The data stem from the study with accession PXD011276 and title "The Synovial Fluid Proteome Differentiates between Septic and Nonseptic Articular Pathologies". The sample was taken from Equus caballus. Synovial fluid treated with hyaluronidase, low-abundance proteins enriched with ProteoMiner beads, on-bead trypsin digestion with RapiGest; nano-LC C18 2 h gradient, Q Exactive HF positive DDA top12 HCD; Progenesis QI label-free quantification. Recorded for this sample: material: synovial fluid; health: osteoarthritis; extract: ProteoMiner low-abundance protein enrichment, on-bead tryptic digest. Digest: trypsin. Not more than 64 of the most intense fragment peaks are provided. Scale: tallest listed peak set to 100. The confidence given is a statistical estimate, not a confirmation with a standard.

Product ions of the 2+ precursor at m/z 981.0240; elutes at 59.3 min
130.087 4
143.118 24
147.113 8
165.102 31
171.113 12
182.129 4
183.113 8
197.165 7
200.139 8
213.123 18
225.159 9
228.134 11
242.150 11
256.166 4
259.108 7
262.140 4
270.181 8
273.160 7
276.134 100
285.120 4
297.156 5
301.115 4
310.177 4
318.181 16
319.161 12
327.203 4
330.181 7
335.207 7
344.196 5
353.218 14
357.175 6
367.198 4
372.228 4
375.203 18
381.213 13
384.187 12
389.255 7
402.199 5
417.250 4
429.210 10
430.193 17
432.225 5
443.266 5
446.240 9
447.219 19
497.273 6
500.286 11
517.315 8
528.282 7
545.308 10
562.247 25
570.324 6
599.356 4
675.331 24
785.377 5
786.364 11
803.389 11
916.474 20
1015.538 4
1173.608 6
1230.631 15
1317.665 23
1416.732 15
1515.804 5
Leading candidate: GIFQVVSGGTVLQLDQGDK
Estimated confidence: likely, 75%
Other candidates: nothing close
Annotated peaks: 130.087: y1-NH3 | 143.118: a2 | 147.113: y1 | 171.113: b2 | 200.139: internal-QV-CO | 228.134: internal-QV | 242.150: internal-LQ | 262.140: y2 | 276.134: internal-FQ | 301.115: internal-DQG | 318.181: b3 | 319.161: y3 | 327.203: internal-QVV | 357.175: internal-QLD | 375.203: internal-FQV | 429.210: b4-NH3 | 430.193: y4-NH3 | 446.240: b4 | 447.219: y4 | 517.315: a5 | 528.282: b5-NH3 | 545.308: b5 | 562.247: y5 | 675.331: y6 | 785.377: y7-H2O | 786.364: y7-NH3 | 803.389: y7 | 916.474: y8 | 1015.538: y9 | 1173.608: y11 | 1230.631: y12 | 1317.665: y13 | 1416.732: y14 | 1515.804: y15